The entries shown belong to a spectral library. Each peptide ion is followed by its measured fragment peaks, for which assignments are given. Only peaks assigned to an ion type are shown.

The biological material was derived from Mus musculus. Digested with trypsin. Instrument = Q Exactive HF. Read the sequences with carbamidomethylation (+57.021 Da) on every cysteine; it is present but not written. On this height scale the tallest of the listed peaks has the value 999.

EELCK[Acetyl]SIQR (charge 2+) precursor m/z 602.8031
86.097  999 [imm L/I]
126.092  995 [imm K(ac)-17]
133.043  319 [imm C(cam)]
175.119  468 [y1]
303.176  327 [y2]
503.291  640 [y4]
673.394  653 [y5]
833.427  489 [y6]
946.521  267 [y7]
Posterior probability: 99%